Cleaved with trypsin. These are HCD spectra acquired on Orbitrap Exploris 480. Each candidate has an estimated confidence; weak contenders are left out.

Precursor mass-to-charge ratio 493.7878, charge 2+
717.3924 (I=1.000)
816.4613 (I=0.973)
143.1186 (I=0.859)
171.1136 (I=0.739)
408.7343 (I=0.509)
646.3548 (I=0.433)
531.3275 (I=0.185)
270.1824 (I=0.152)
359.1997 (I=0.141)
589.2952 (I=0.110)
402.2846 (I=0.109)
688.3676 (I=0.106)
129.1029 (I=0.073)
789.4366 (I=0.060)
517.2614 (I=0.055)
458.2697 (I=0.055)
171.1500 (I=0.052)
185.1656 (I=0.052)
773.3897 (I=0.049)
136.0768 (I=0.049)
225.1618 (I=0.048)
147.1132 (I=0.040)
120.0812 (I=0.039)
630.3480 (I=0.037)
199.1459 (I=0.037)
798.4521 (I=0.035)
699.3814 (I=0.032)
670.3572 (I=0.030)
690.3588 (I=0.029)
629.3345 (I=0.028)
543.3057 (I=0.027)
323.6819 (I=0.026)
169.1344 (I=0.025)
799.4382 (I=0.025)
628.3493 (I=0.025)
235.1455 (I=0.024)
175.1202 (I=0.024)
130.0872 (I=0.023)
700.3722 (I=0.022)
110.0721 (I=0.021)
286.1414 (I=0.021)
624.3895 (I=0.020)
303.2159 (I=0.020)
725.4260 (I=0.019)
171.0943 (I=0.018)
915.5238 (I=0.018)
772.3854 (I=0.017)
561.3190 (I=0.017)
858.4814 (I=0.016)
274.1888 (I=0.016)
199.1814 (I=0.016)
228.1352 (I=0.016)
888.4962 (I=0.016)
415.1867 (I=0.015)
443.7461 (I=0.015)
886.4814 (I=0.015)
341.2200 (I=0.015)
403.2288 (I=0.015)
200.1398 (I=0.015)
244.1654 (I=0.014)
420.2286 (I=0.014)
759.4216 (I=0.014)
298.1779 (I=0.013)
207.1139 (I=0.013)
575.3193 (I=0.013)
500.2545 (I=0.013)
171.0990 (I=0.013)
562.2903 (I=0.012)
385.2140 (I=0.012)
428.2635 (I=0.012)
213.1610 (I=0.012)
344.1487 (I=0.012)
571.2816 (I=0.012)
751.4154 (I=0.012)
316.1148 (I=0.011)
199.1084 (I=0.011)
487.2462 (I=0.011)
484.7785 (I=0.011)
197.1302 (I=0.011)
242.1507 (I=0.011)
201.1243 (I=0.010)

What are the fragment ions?
147.1132 -> y1+, 303.2159 -> y2+, 402.2846 -> y3+, 531.3275 -> y4+, 646.3548 -> y5+, 323.6819 -> y5++, 717.3924 -> y6+, 359.1997 -> y6++, 816.4613 -> y7+, 408.7343 -> y7++, 915.5238 -> y8+, 458.2697 -> y8++, 171.1136 -> b2+, 270.1824 -> b3+, 341.2200 -> b4+, 129.1029 -> y1-H2O+, 130.0872 -> y1-NH3+, 628.3493 -> y5-H2O+, 629.3345 -> y5-NH3+, 699.3814 -> y6-H2O+, 700.3722 -> y6-NH3+, 798.4521 -> y7-H2O+, 799.4382 -> y7-NH3+, 143.1186 -> a2+, 484.7785 -> precursor-H2O++, 171.1500 -> VV-CO internal, 199.1459 -> VV internal, 286.1414 -> VAD internal, 316.1148 -> ADE internal, 344.1487 -> DEV internal, 415.1867 -> VADE internal

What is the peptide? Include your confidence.
AVVADEVRK
Assignment confidence: firm